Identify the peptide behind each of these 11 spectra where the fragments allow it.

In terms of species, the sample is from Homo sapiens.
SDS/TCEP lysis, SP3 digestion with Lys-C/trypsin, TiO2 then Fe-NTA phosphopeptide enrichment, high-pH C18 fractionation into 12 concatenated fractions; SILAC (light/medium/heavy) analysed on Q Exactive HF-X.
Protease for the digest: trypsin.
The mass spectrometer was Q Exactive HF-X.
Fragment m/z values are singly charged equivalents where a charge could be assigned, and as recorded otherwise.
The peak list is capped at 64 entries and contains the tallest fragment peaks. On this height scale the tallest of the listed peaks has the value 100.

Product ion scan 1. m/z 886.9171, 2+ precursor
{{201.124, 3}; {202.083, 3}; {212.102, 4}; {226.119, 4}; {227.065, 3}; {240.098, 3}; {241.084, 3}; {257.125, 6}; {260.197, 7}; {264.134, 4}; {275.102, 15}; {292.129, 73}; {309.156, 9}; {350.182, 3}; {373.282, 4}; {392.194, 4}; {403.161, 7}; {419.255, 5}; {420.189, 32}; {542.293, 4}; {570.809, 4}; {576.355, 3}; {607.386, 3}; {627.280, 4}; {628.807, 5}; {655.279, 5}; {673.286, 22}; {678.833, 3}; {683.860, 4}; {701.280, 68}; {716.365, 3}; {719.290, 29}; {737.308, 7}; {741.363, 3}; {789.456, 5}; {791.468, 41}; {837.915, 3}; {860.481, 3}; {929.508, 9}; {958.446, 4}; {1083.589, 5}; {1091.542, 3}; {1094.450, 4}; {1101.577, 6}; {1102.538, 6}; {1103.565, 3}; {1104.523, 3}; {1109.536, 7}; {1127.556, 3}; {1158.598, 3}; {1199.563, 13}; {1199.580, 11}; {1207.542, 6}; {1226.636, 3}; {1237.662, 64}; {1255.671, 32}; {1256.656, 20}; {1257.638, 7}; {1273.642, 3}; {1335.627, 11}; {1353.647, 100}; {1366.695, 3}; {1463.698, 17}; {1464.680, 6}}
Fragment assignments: [(260.197, "y2"), (373.282, "y3"), (607.386, "y5"), (791.468, "y7"), (958.446, "y8"), (1102.538, "y10"), (1199.563, "y11"), (628.807, "y12++"), (1353.647, "y13"), (741.363, "y14++"), (292.129, "b2"), (420.189, "b3"), (860.481, "y8-H3PO4"), (1101.577, "y11-H3PO4"), (1158.598, "y12-H3PO4"), (1255.671, "y13-H3PO4"), (1335.627, "y13-H2O"), (1463.698, "y14-H2O"), (1464.680, "y14-NH3"), (275.102, "b2-NH3"), (403.161, "b3-NH3"), (264.134, "a2"), (392.194, "a3"), (837.915, "precursor-H3PO4++"), (212.102, "int. GPG"), (226.119, "int. QP"), (257.125, "int. QQ"), (309.156, "int. PGPG")]
First choice: YQQPGPGSS(ph)PSSFLLK (fairly high); else YQQPGPGS(ph)SPSSFLLK (very low)
Modifications: phosphorylation on S9; Formula: C77H118N19O27P; Mass error: +0.8 ppm; Cleavages seen: 10 of 15; Order taken from the database: Y1-Q2, G7-S8, P10-S11, S12-F13, L15-K16

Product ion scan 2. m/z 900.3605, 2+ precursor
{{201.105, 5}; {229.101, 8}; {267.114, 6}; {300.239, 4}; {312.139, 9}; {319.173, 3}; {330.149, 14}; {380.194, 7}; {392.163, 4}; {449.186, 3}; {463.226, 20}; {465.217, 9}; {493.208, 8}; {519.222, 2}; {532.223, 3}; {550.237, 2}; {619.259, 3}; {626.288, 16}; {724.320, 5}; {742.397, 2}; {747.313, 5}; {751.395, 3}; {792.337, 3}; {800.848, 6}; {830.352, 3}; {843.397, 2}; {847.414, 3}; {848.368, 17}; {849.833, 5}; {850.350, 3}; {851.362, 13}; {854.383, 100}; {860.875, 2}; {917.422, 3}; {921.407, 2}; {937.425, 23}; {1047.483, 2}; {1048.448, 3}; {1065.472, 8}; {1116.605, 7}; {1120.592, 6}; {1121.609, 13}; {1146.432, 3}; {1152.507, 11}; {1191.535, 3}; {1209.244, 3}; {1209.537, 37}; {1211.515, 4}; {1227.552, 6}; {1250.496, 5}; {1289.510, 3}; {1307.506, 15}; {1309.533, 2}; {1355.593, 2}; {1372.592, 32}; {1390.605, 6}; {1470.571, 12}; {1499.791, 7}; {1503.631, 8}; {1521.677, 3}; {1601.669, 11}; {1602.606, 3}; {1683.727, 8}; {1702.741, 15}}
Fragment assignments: [(319.173, "y3"), (463.226, "y5"), (626.288, "y6"), (854.383, "y8"), (1250.496, "y11"), (1307.506, "y12"), (1470.571, "y13"), (849.833, "y15++"), (330.149, "b3"), (493.208, "b4"), (550.237, "b5"), (937.425, "y9-H3PO4"), (1065.472, "y10-H3PO4"), (1146.432, "y10-NH3"), (1152.507, "y11-H3PO4"), (1209.537, "y12-H3PO4"), (1289.510, "y12-H2O"), (1372.592, "y13-H3PO4"), (1503.631, "y14-H3PO4"), (800.848, "y15-H3PO4++"), (312.139, "b3-H2O"), (532.223, "b5-H2O"), (619.259, "b6-H2O"), (747.313, "b7-H2O"), (848.368, "b8-H3PO4"), (465.217, "a4"), (851.362, "precursor-H3PO4++"), (201.105, "int. PM-CO"), (229.101, "int. PM"), (392.163, "int. PMY"), (449.186, "int. PMYG")]
First choice: TPMYGSQT(ph)PMYGSGSR (high)
Modifications: phosphorylation on T8; Formula: C72H111N20O28PS2; Mass error: +0.5 ppm; Cleavages seen: 8 of 15; Order taken from the database: P2-M3, S6-T8, P9-M10, G12-S13, G14-R16

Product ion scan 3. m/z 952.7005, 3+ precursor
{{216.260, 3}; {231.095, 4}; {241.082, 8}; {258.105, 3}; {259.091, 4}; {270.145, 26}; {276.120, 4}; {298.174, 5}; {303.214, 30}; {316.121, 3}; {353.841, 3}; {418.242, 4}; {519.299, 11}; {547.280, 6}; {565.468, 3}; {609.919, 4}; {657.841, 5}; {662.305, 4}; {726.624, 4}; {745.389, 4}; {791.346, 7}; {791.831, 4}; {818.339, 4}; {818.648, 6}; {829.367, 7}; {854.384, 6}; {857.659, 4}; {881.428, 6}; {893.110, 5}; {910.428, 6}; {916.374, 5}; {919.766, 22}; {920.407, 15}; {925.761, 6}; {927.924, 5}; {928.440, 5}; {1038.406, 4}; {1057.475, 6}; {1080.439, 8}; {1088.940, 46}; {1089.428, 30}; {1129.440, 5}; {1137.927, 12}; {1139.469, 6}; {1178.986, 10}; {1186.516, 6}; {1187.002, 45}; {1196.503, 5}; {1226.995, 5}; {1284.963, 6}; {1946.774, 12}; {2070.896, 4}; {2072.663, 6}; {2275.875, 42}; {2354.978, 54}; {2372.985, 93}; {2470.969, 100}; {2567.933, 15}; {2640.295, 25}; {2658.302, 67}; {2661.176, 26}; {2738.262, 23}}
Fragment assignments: [(303.214, "y2"), (418.242, "y3"), (547.280, "y4"), (662.305, "y5"), (791.346, "y6"), (920.407, "y7"), (1284.963, "y20++"), (1038.406, "b9"), (1137.927, "y18-H3PO4++"), (2470.969, "y20-H3PO4"), (270.145, "b3-H2O"), (298.174, "int. SLP")]
First choice: SSLPVT(ph)EDEKEEES(ph)SEEEDEDKR (low); else SSLPVT(ph)EDEKEEESS(ph)EEEDEDKR (very low); else SSLPVTEDEKEEES(ph)S(ph)EEEDEDKR (very low)

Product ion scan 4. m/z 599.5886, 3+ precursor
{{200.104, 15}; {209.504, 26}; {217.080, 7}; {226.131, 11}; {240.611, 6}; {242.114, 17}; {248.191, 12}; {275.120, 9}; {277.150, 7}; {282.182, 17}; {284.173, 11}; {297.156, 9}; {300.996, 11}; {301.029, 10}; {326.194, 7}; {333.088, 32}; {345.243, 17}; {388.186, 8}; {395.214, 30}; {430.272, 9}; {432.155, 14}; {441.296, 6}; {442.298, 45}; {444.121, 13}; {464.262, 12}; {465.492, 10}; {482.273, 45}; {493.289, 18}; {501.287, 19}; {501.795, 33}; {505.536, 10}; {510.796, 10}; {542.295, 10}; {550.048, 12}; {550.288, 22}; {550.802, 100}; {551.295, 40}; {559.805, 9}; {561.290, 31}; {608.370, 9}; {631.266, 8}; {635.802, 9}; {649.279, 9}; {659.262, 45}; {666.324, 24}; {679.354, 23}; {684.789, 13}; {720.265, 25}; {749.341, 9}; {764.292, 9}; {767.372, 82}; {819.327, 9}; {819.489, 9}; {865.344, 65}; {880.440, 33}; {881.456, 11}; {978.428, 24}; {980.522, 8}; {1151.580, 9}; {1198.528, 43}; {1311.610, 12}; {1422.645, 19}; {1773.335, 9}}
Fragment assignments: [(284.173, "y2"), (482.273, "y4"), (649.279, "y5"), (764.292, "y6"), (865.344, "y7"), (978.428, "y8"), (388.186, "b4"), (720.265, "b7"), (819.327, "b8"), (464.262, "y4-H2O"), (551.295, "y5-H3PO4"), (631.266, "y5-H2O"), (666.324, "y6-H3PO4"), (767.372, "y7-H3PO4"), (880.440, "y8-H3PO4"), (1151.580, "y11-H3PO4"), (1311.610, "y12-H3PO4"), (242.114, "b3-H2O"), (333.088, "int. C(cam)GD"), (432.155, "int. C(cam)GDV")]
First choice: TSAQC(cam)GDVITDS(ph)PTHK (fairly high)
Modifications: carbamidomethylation on C5 and phosphorylation on S12; Formula: C69H114N21O31PS; Mass error: -0.5 ppm; Cleavages seen: 8 of 15; Order taken from the database: T1-Q4, C5-D7, P13-T14, H15-K16

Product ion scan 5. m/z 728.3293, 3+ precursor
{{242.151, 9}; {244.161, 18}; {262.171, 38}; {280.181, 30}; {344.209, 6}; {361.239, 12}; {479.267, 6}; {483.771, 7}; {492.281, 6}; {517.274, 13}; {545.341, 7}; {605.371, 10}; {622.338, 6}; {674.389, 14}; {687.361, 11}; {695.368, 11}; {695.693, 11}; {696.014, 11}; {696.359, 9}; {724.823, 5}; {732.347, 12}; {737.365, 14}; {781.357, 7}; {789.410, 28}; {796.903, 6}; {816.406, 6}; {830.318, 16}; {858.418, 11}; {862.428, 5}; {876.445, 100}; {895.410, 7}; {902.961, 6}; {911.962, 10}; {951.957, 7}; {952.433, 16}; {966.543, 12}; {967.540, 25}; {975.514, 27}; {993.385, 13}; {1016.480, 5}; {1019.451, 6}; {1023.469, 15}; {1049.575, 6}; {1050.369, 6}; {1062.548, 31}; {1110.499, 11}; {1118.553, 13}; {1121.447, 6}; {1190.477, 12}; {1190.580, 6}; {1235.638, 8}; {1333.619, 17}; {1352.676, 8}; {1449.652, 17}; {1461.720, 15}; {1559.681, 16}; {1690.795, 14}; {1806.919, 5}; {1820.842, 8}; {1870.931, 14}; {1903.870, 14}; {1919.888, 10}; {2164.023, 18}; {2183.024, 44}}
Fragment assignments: [(545.341, "y4"), (674.389, "y5"), (789.410, "y6"), (876.445, "y7"), (975.514, "y8"), (1062.548, "y9"), (830.318, "b7"), (993.385, "b8"), (1121.447, "b10"), (732.347, "b7-H3PO4"), (895.410, "b8-H3PO4"), (952.433, "b9-H3PO4"), (1023.469, "b10-H3PO4"), (1110.499, "b11-H3PO4"), (1190.477, "b11-H2O"), (344.209, "a3")]
First choice: SQRYS(ph)GAYGASVSDEELKR (medium); else S(ph)QRYSGAYGASVSDEELKR (very low)

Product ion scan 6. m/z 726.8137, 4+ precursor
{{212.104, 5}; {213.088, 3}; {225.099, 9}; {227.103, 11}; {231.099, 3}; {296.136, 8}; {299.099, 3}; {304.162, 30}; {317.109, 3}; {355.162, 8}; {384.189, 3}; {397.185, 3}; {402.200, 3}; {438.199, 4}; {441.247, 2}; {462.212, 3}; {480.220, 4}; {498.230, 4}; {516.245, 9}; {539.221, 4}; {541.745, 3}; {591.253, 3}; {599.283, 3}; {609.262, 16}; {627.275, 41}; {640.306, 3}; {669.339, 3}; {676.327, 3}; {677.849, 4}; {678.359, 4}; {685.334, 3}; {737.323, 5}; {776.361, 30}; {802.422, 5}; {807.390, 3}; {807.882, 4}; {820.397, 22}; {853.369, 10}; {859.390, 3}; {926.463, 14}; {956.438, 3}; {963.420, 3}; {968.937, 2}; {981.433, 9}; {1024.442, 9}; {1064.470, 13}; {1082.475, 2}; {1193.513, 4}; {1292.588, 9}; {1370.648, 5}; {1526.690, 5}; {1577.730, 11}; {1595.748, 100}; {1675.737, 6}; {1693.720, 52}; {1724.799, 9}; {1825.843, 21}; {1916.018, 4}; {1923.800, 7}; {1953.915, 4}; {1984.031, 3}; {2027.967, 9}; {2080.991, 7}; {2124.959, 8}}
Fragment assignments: [(304.162, "y2"), (516.245, "y4"), (776.361, "y6"), (1693.720, "y13"), (1923.800, "y15"), (225.099, "b2"), (296.136, "b3"), (397.185, "b4"), (498.230, "b5"), (627.275, "b6"), (853.369, "b8"), (981.433, "b9"), (1082.475, "b10"), (541.745, "b10++"), (859.390, "y7-H3PO4"), (956.438, "y8-H3PO4"), (685.334, "y11-H3PO4++"), (1595.748, "y13-H3PO4"), (1675.737, "y13-H2O"), (1724.799, "y14-H3PO4"), (1825.843, "y15-H3PO4"), (1953.915, "y16-H3PO4"), (480.220, "b5-H2O"), (609.262, "b6-H2O"), (963.420, "b9-H2O"), (1064.470, "b10-H2O"), (1193.513, "b11-H2O"), (599.283, "a6"), (213.088, "int. PD"), (227.103, "int. EP"), (231.099, "int. TE"), (355.162, "int. PEQ"), (640.306, "int. PEQRE")]
First choice: SHATTEPEQTEPEQREPT(ph)PYPDER (high)
Modifications: phosphorylation on T18; Formula: C118H179N34O50P; Mass error: +0.3 ppm; Cleavages seen: 12 of 23; Order taken from the database: S1-H2, P7-E8, P12-T18, P19-Y20, P21-D22, E23-R24

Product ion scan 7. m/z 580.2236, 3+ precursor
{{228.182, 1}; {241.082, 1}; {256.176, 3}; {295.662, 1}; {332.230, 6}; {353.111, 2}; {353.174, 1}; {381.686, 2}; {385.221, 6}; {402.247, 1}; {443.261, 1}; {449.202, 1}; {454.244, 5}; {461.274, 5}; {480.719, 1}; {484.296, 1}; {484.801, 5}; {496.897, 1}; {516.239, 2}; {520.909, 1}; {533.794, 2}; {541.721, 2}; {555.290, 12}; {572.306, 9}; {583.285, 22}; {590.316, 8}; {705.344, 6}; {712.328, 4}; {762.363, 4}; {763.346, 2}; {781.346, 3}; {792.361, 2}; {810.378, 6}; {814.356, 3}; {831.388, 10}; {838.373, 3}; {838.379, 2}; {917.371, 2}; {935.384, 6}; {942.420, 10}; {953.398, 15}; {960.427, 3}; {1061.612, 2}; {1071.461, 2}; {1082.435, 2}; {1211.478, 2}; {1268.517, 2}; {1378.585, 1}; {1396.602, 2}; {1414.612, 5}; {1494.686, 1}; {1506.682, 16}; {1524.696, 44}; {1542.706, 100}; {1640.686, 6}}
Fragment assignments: [(332.230, "y3"), (461.274, "y4"), (590.316, "y5"), (295.662, "y5++"), (705.344, "y6"), (353.174, "y6++"), (762.363, "y7"), (381.686, "y7++"), (256.176, "b2"), (385.221, "b3"), (443.261, "y4-H2O"), (572.306, "y5-H2O"), (831.388, "y8-H3PO4"), (960.427, "y9-H3PO4"), (480.719, "y9-H3PO4++"), (454.244, "b4-H3PO4"), (583.285, "b5-H3PO4"), (712.328, "b6-H3PO4"), (228.182, "a2")]
First choice: RVES(ph)EES(ph)GDEEGKK (high)
Modifications: phosphorylation on S4 and phosphorylation on S7; Formula: C62H105N19O35P2; Mass error: -0.3 ppm; Cleavages seen: 7 of 13; Order taken from the database: R1-V2, S4-S7, G12-K14

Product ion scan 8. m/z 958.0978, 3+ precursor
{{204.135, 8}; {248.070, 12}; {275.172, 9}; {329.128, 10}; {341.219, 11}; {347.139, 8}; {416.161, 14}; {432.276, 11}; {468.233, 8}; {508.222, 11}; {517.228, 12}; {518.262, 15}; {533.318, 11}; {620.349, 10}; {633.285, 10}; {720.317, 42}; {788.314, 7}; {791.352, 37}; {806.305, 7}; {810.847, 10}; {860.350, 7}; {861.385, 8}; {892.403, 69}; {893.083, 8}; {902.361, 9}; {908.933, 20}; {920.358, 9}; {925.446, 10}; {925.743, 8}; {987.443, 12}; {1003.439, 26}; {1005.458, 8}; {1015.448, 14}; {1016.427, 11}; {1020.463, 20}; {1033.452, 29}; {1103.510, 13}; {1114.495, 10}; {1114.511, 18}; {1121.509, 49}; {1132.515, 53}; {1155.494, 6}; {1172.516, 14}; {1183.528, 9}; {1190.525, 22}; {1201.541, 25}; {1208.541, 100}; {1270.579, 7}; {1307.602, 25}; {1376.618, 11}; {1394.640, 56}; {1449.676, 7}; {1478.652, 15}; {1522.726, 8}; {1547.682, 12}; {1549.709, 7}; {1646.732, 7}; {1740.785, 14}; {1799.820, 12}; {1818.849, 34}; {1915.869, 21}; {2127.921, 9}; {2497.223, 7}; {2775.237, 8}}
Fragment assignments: [(204.135, "y2"), (275.172, "y3"), (518.262, "y5"), (633.285, "y6"), (720.317, "y7"), (791.352, "y8"), (892.403, "y9"), (1020.463, "y10"), (1121.509, "y11"), (1208.541, "y12"), (1307.602, "y13"), (1394.640, "y14"), (1740.785, "y17"), (920.358, "b7"), (1033.452, "b8"), (517.228, "b8++"), (1132.515, "b9"), (1478.652, "b12"), (1003.439, "y10-NH3"), (1190.525, "y12-H2O"), (788.314, "b6-H2O"), (902.361, "b7-H2O"), (1016.427, "b8-NH3"), (508.222, "b8-H2O++"), (1114.511, "b9-H2O"), (1201.541, "b10-H2O"), (1547.682, "b13-H2O"), (1646.732, "b14-H2O"), (1005.458, "a8"), (925.446, "precursor-H3PO4+++"), (248.070, "int. SC(cam)"), (329.128, "int. VSC(cam)-H2O"), (347.139, "int. VSC(cam)")]
First choice: ERS(ph)PQQNIVSC(cam)VSVSTQTASDDQAGK (high)
Modifications: phosphorylation on S3 and carbamidomethylation on C11; Formula: C111H187N36O49PS; Mass error: +0.3 ppm; Cleavages seen: 15 of 25; Order taken from the database: E1-N7, S10-V12, D22-Q23, G25-K26

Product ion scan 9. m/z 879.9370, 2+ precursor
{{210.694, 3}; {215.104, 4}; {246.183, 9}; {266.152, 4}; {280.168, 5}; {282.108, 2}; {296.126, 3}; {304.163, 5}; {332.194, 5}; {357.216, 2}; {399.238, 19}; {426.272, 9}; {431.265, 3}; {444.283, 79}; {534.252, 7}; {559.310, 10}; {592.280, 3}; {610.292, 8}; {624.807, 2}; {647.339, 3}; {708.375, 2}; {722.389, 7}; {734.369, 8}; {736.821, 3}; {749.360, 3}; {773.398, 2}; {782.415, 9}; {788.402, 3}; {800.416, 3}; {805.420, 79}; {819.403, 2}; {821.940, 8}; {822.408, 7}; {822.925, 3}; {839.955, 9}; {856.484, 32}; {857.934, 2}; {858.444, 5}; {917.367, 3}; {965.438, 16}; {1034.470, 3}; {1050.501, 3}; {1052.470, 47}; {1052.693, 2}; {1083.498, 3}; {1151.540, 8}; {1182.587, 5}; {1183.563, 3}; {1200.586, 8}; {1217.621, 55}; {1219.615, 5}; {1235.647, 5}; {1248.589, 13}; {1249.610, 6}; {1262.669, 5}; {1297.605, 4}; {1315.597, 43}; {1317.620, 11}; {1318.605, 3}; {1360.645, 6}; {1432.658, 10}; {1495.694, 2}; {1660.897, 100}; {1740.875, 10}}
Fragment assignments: [(246.183, "y2"), (444.283, "y4"), (559.310, "y5"), (856.484, "y8"), (1360.645, "y12"), (399.238, "b3"), (722.389, "b6"), (1200.586, "b10"), (1315.597, "b11"), (426.272, "y4-H2O"), (1262.669, "y12-H3PO4"), (805.420, "b7-H3PO4"), (1083.498, "b9-H2O"), (592.280, "b10-NH3++"), (1217.621, "b11-H3PO4"), (1297.605, "b11-H2O"), (1495.694, "b13-H2O"), (708.375, "b13-H3PO4++"), (215.104, "int. VD")]
First choice: LERPPET(ph)PTVDPTVK (fairly high)
Modifications: phosphorylation on T7; Formula: C74H124N19O28P; Mass error: -0.4 ppm; Cleavages seen: 6 of 14; Order taken from the database: L1-R3, P4-E6, P8-V10, P12-T13, V14-K15

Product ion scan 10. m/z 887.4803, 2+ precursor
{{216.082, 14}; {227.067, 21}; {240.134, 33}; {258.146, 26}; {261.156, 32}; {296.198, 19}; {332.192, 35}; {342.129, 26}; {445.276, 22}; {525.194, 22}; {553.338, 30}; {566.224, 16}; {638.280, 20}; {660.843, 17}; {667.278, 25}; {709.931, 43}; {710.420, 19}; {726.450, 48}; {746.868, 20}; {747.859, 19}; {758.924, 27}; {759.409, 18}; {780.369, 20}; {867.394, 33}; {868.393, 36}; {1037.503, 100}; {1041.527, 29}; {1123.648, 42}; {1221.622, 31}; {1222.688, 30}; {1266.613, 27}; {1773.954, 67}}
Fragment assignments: [(261.156, "y2"), (332.192, "y3"), (445.276, "y4"), (726.450, "y7"), (1221.622, "y12"), (660.843, "y13++"), (258.146, "b2"), (553.338, "b5"), (1123.648, "y12-H3PO4"), (709.931, "y15-H3PO4++"), (240.134, "b2-H2O"), (1773.954, "precursor"), (296.198, "int. PVV")]
First choice: KEPVVGGTLS(ph)PLALANK (medium); else KEPVVGGT(ph)LSPLALANK (very low)

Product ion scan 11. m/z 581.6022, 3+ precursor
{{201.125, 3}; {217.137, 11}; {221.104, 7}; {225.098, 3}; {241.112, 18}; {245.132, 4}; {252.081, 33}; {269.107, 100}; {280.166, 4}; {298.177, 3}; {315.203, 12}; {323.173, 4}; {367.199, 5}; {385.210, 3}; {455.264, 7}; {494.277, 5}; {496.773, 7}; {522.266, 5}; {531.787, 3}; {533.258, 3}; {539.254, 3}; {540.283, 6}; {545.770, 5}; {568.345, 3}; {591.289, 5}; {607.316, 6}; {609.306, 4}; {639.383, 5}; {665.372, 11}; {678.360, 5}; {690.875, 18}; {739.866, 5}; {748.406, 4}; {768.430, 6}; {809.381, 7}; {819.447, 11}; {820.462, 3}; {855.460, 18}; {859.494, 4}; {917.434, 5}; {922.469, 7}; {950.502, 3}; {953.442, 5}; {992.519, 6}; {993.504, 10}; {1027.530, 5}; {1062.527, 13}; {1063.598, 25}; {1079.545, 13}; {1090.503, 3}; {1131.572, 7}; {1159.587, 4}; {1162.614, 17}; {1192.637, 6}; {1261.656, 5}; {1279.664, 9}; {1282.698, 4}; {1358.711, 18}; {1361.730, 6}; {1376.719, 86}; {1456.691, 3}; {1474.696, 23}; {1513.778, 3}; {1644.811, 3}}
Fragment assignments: [(315.203, "y3"), (953.442, "y9"), (1090.503, "y10"), (1474.696, "y14"), (269.107, "b2"), (201.125, "y2-NH3"), (298.177, "y3-NH3"), (455.264, "y5-H3PO4"), (568.345, "y6-H3PO4"), (639.383, "y7-H3PO4"), (768.430, "y8-H3PO4"), (855.460, "y9-H3PO4"), (992.519, "y10-H3PO4"), (1079.545, "y11-H3PO4"), (540.283, "y11-H3PO4++"), (1192.637, "y12-H3PO4"), (1279.664, "y13-H3PO4"), (1376.719, "y14-H3PO4"), (1456.691, "y14-H2O"), (1513.778, "y15-H3PO4"), (241.112, "a2"), (225.098, "int. SH"), (385.210, "int. PSLS"), (522.266, "int. PSLSH")]
First choice: MHPSLSHSEALAS(ph)PAK (high)
Modifications: phosphorylation on S13; Formula: C71H116N21O26PS; Mass error: -0.6 ppm; Cleavages seen: 4 of 15; Order taken from the database: M1-H2, P3-S6, S8-S13, P14-K16